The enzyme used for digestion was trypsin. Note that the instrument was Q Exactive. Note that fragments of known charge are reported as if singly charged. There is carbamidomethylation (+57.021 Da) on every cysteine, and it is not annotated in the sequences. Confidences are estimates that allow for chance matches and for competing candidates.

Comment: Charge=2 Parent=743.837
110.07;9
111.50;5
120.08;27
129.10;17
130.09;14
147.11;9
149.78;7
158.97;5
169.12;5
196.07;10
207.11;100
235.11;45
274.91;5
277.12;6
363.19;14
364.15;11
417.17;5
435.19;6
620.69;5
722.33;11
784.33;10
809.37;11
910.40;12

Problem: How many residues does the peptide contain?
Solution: Length: 16 residues.

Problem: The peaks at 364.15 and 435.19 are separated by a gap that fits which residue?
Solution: The spacing comes out at 71.04. That corresponds to alanine (A), residue mass 71.04.

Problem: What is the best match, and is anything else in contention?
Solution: SFEAAATSGGSASSEK
Confidence: high, 99%
Other possibilities: none

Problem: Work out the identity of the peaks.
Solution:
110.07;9 none
111.50;5 none
120.08;27 immonium F
129.10;17 y1-H2O
130.09;14 y1-NH3
147.11;9 y1
149.78;7 none
158.97;5 none
169.12;5 none
196.07;10 none
207.11;100 a2
235.11;45 b2
274.91;5 none
277.12;6 FE internal
363.19;14 y3
364.15;11 b3
417.17;5 b4-H2O
435.19;6 b4
620.69;5 none
722.33;11 y8
784.33;10 none
809.37;11 y9
910.40;12 y10